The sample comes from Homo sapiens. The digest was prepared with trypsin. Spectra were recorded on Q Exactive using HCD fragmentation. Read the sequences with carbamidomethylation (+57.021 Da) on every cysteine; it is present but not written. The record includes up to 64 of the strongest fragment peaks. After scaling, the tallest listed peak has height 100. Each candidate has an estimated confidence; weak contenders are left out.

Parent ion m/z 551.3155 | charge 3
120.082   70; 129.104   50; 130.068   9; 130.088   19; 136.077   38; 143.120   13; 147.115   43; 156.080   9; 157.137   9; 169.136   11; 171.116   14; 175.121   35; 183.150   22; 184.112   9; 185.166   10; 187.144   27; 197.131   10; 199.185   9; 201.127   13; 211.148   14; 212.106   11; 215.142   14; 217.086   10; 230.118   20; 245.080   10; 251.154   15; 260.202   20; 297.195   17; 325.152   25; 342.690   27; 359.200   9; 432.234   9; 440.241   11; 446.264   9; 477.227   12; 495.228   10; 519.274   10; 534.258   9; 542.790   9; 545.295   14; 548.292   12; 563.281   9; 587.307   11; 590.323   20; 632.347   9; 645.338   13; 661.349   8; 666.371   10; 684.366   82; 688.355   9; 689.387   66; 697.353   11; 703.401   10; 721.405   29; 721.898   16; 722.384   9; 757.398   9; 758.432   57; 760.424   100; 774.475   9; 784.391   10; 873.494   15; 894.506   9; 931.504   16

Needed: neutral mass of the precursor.
Result 1650.925 Da; calc: (m/z − 1.00728) × 3.

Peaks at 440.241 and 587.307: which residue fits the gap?
The gap is 147.066, which matches phenylalanine (F), residue mass 147.068.

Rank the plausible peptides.
- LPPPQGPAPIPFQHR (99%)

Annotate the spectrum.
y5 at 684.366; imm. F at 120.082; b8 at 758.432; y1 at 175.121; y13^2 at 721.405; y5^2 at 342.690; a2 at 183.150; b2 at 211.148; PPQGPA internal at 548.292; y3 at 440.241; y3-NH3^2 at 212.106; y4 at 587.307; y7 at 894.506

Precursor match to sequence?
Calculation gives m/z 551.3071, hence an error of +15.3 ppm.